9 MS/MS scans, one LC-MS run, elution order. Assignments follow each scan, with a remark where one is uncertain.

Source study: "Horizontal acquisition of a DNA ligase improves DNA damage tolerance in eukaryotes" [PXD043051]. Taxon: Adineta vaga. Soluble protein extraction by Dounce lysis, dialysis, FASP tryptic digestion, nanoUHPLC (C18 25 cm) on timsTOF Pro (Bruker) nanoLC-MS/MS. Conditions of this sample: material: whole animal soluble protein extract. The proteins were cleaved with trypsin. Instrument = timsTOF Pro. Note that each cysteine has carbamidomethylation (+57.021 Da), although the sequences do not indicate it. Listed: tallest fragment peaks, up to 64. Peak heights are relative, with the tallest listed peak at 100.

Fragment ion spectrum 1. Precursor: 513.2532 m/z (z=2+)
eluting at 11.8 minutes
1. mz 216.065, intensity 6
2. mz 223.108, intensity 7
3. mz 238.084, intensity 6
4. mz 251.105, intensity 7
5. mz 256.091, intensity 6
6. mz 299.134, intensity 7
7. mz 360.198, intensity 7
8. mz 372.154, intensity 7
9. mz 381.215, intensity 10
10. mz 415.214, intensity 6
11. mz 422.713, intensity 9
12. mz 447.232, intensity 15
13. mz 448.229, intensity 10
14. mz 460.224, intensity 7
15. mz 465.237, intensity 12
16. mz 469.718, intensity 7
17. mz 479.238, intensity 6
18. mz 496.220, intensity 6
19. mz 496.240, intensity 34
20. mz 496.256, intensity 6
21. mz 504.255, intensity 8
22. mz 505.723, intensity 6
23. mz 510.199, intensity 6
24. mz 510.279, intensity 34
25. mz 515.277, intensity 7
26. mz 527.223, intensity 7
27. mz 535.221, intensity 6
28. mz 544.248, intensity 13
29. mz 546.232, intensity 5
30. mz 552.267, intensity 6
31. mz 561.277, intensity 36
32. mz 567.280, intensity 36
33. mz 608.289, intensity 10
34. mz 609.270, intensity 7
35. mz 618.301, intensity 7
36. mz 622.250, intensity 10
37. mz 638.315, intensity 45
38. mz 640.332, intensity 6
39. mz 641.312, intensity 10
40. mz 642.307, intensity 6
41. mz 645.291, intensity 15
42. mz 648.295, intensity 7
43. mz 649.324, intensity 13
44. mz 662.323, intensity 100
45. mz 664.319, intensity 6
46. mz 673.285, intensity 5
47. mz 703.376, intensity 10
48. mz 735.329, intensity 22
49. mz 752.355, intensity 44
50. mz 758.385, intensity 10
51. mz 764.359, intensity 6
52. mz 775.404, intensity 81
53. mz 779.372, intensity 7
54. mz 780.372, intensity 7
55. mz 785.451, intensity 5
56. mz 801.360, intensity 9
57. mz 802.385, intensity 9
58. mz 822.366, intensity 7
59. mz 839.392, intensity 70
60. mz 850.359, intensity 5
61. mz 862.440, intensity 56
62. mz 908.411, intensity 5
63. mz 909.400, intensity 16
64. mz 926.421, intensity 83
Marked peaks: y3 = 360.20, y4 = 447.23, y5 = 561.28, y6 = 662.32, y7 = 775.40, y8 = 862.44, b2 = 251.11, b4 = 465.24, y5-NH3 = 544.25, y6-NH3 = 645.29, y7-NH3 = 758.39, y8-H2O(2+) = 422.71, b6-H2O = 648.30, a2 = 223.11, precursor-H2O(2+) = 504.26
Peptide call: YSLTNSGQR
P(correct): 0.95
Precursor error: -1.9 ppm
Bond coverage: 6 of 8

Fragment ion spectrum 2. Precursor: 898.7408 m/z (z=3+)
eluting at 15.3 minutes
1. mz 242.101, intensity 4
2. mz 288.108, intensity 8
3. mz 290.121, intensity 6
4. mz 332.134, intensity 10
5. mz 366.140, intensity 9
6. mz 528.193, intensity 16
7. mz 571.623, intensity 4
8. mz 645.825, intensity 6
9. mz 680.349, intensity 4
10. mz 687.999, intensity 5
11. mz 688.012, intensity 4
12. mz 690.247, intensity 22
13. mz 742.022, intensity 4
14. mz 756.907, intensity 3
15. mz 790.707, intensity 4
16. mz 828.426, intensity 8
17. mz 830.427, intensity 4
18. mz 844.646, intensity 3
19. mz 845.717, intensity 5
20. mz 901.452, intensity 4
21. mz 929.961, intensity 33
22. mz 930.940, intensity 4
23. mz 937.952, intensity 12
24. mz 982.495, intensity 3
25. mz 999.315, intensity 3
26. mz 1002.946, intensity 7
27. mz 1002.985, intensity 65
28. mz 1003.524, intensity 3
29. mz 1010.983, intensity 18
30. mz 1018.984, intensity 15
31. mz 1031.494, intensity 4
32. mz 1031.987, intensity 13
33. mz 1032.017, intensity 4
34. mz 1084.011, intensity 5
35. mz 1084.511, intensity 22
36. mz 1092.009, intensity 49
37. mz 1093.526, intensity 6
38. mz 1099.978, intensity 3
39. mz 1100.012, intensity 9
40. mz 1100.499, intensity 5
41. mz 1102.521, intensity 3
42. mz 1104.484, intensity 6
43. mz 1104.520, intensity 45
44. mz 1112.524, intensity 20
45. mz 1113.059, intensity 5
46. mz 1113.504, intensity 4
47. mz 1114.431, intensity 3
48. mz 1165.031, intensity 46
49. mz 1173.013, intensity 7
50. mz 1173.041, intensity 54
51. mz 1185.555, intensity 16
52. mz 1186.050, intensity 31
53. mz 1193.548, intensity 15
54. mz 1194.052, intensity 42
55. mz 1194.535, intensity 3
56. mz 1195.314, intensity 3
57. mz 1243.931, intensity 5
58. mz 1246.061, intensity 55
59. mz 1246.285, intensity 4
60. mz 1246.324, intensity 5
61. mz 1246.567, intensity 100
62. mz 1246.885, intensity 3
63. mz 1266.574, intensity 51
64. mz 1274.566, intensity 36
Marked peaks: none
Peptide call: not identified

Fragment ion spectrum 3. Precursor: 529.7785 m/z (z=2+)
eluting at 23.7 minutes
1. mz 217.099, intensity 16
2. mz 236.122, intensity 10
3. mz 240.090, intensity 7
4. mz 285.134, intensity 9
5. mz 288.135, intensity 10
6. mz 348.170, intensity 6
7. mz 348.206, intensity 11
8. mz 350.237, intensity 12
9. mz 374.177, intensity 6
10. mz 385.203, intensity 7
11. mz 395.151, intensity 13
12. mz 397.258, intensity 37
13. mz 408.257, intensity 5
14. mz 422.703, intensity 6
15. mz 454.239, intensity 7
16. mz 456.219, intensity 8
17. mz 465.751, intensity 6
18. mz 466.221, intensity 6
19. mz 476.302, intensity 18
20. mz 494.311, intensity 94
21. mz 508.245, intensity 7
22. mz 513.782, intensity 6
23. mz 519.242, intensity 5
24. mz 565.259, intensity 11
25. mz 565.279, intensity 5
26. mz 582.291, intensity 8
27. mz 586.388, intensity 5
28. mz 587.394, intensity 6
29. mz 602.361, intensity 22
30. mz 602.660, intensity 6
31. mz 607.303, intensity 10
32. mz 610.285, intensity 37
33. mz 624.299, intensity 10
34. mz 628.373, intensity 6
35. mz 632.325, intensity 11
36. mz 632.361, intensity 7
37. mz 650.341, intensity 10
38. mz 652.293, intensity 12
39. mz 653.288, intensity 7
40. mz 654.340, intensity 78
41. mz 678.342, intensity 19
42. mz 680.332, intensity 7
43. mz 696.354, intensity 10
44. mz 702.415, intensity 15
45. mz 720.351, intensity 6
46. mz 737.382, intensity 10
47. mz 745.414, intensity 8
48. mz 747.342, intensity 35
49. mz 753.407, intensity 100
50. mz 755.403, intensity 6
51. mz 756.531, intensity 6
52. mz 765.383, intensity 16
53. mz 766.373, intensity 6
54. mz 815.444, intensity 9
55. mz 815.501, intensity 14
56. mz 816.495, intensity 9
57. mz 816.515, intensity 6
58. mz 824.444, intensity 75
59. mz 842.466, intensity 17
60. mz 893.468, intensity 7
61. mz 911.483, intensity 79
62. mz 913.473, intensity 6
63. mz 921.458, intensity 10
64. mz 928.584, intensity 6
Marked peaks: y3 = 397.26, y4 = 494.31, y5 = 654.34, y6 = 753.41, y7 = 824.44, y8 = 911.48, y4-H2O = 476.30, y8-H2O = 893.47, b2-H2O = 217.10, b3-H2O = 288.14, int. PHL = 348.21, int. CPH = 395.15
Peptide call: FSAVCPHLK
P(correct): 0.98
Precursor error: +4.3 ppm
Bond coverage: 6 of 8

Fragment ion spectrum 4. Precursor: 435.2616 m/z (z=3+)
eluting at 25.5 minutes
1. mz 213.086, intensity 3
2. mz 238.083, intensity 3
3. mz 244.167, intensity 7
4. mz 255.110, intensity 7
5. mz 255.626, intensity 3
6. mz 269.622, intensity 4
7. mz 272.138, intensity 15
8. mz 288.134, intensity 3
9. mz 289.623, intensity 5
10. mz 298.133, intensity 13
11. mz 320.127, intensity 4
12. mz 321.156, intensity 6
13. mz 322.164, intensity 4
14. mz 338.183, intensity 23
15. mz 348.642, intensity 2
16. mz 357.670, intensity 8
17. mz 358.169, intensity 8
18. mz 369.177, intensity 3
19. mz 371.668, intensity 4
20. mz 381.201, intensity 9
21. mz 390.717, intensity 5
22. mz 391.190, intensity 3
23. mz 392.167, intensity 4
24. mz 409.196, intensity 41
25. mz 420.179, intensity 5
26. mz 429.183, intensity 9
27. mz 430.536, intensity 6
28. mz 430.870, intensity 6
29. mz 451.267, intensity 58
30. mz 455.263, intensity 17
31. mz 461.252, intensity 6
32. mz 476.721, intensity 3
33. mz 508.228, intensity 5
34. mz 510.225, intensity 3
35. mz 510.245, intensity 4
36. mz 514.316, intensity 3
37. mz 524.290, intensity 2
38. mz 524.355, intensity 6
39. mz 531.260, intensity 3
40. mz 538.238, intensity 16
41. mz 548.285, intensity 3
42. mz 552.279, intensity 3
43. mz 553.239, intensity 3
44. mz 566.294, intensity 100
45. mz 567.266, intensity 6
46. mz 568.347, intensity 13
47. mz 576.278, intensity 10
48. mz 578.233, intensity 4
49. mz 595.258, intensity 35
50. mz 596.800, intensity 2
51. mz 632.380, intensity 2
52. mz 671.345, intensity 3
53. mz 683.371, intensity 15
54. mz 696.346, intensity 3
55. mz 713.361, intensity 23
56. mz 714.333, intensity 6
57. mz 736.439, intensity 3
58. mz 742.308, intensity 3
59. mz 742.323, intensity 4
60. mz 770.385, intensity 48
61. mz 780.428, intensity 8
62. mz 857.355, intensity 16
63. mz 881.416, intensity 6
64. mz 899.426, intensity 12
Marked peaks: y2 = 244.17, y4 = 455.26, y5 = 568.35, y6 = 683.37, y7 = 780.43, y7(2+) = 390.72, y10(2+) = 524.29, b5 = 524.36, b7 = 736.44
Peptide call: KKPGLPDLPNPK
P(correct): 0.75

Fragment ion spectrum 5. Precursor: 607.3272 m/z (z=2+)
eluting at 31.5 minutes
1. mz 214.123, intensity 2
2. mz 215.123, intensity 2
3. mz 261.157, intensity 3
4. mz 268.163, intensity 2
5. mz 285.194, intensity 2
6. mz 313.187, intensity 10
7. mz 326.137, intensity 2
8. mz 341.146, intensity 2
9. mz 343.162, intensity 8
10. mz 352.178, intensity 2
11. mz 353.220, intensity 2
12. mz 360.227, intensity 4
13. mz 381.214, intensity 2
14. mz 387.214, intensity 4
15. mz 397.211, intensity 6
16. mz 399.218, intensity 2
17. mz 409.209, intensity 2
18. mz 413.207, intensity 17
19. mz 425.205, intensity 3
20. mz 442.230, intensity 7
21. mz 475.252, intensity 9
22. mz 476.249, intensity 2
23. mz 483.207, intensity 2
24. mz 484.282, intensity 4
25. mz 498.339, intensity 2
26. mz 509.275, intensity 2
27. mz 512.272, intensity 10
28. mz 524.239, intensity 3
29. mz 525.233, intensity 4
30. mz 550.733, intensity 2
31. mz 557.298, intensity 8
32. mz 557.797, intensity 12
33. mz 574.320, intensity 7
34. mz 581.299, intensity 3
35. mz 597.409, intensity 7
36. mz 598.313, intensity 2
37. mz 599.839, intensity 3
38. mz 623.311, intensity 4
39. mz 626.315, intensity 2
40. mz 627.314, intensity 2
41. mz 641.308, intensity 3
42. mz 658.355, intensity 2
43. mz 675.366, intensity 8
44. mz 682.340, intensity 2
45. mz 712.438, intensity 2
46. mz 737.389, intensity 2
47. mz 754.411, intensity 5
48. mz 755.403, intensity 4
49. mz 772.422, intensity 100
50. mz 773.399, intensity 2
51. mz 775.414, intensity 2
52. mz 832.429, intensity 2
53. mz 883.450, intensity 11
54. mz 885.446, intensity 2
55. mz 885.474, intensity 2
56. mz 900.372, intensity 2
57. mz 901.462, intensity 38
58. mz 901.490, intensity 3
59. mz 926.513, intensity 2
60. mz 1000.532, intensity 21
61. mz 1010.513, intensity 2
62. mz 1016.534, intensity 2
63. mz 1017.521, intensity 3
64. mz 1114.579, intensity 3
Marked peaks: y6 = 675.37, y7 = 772.42, y8 = 901.46, y9 = 1000.53, y10 = 1114.58, y10(2+) = 557.80, b3 = 313.19, b4 = 442.23, y7-H2O = 754.41, y7-NH3 = 755.40, y8-H2O = 883.45, b4-NH3 = 425.21, a3 = 285.19, precursor-H2O(2+) = 598.31, int. EPN = 341.15, int. NVE = 343.16, int. PNIDVS = 626.32
Peptide call: VNVEPNIDVSK
P(correct): 0.90
Precursor error: +4.0 ppm
Bond coverage: 5 of 10

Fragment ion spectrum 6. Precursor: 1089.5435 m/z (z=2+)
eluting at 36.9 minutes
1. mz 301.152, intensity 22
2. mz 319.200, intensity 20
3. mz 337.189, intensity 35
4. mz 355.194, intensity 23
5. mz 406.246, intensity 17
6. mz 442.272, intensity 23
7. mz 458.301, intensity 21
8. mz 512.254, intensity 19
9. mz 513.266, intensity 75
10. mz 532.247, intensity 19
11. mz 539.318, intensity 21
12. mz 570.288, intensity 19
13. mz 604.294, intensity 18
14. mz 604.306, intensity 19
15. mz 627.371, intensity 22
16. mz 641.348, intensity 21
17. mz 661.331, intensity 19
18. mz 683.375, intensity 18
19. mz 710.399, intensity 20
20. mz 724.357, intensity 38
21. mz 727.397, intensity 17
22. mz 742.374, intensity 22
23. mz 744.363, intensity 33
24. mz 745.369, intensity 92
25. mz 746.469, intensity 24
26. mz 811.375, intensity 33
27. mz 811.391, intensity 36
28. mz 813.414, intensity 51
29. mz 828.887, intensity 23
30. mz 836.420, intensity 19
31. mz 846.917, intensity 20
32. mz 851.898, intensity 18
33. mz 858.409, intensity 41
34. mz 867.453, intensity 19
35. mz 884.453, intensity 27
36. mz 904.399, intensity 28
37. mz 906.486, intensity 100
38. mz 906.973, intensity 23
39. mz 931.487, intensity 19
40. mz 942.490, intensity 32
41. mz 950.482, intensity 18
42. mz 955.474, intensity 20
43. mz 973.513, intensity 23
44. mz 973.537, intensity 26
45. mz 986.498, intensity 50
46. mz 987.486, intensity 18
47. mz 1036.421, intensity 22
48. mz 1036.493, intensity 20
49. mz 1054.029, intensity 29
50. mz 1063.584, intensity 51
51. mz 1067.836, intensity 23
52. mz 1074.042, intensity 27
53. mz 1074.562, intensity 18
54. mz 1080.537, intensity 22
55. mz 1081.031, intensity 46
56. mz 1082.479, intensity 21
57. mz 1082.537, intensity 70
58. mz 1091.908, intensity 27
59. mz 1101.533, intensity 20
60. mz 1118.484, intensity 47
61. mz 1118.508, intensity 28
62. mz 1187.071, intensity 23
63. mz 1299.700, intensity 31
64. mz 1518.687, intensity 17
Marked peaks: y6 = 744.36, y7 = 858.41, y8 = 986.50, y9 = 1101.53, y14(2+) = 811.38, y15(2+) = 846.92, y19(2+) = 1054.03, b4-H2O = 355.19, b6-H2O = 539.32, b8-H2O = 727.40, precursor-H2O(2+) = 1080.54, precursor-NH3(2+) = 1081.03
Peptide call: ALSTIASTNAFDKNPQSQER
P(correct): 0.90
Precursor error: +0.5 ppm
Bond coverage: 7 of 19

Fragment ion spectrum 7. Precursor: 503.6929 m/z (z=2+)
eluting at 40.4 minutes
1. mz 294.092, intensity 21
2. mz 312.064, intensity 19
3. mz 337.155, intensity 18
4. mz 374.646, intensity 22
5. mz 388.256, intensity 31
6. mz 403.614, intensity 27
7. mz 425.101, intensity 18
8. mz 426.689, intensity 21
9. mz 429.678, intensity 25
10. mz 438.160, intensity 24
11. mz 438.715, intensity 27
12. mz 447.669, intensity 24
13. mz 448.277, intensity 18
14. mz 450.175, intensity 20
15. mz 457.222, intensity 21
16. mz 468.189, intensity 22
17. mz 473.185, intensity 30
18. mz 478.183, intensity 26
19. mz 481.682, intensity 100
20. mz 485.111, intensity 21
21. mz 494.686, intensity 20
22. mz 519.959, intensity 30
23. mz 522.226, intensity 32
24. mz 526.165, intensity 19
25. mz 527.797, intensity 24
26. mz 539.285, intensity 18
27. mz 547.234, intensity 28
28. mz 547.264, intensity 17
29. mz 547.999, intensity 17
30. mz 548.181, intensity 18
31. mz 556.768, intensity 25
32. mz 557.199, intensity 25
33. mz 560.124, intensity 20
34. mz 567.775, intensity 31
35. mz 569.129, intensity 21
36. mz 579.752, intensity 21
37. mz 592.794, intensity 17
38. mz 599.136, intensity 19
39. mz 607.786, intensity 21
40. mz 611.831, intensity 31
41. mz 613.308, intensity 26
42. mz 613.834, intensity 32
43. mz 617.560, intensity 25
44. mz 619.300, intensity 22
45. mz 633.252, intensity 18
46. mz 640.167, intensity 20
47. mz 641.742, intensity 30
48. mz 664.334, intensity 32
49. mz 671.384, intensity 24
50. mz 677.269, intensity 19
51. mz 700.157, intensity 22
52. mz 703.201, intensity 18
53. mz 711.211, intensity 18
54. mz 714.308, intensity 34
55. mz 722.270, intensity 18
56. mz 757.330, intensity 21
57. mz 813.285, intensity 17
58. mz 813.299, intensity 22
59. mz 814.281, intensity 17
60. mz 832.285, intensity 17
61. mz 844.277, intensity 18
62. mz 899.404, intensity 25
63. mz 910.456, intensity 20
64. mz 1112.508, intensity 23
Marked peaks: none
Peptide call: none found

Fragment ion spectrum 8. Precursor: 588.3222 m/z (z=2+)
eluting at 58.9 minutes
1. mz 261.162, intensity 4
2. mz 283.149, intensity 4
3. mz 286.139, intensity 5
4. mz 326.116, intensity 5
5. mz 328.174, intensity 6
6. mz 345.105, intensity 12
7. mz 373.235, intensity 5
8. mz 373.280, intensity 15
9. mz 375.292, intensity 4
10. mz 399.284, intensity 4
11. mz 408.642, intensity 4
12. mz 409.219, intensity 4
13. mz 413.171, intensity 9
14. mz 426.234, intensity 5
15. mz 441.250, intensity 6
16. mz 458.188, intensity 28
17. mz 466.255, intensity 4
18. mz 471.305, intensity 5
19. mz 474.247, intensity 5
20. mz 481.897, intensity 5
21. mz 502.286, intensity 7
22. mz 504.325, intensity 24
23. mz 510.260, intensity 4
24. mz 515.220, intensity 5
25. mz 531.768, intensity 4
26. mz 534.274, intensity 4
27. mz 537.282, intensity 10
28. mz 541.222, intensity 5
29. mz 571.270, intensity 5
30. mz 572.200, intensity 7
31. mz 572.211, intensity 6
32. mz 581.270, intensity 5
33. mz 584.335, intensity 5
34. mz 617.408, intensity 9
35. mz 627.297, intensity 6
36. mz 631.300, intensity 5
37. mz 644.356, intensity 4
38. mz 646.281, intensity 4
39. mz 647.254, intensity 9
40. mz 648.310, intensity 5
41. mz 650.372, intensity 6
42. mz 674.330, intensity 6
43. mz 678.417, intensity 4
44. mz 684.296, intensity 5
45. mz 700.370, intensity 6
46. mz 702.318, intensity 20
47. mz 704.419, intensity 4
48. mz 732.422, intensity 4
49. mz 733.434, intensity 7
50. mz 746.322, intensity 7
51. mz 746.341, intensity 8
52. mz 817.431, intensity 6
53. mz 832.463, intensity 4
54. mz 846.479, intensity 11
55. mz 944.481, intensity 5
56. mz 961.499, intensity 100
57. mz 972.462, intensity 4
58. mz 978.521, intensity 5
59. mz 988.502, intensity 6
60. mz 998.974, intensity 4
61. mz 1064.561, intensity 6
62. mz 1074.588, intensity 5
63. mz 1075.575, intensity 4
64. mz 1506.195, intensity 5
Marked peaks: none
Peptide call: unknown

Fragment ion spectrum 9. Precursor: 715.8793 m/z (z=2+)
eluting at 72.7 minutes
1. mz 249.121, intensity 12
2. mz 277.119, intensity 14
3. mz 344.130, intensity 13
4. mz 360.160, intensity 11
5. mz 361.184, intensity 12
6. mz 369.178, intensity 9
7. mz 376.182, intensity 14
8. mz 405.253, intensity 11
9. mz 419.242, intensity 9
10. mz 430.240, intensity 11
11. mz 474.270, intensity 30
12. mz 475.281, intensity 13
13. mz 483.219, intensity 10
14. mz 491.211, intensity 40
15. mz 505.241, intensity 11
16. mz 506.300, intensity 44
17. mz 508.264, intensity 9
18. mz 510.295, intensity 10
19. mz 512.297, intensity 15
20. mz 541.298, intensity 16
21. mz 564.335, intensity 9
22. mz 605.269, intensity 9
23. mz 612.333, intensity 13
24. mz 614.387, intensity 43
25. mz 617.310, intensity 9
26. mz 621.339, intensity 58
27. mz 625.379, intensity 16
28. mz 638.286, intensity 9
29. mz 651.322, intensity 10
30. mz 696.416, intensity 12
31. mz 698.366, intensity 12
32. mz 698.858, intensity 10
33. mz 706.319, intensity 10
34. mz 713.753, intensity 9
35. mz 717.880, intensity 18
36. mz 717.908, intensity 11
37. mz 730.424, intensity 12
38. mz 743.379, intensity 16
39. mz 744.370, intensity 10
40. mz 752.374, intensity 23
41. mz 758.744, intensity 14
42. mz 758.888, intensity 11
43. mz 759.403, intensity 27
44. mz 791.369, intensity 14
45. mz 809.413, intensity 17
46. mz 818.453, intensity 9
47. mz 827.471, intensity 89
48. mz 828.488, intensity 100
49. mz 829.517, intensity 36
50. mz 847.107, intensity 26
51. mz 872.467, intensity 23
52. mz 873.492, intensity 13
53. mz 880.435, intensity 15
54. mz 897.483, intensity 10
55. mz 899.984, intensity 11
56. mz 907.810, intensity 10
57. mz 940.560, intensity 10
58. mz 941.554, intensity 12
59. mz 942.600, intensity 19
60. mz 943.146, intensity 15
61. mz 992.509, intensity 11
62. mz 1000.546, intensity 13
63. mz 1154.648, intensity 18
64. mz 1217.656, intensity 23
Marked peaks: y6 = 730.42, y7 = 827.47, y8 = 940.56, y10 = 1154.65, b2 = 277.12, b3 = 376.18, b4 = 491.21, a2 = 249.12, y8 isotope = 941.55
Peptide call: FEVDLPQVTNLR
P(correct): 0.65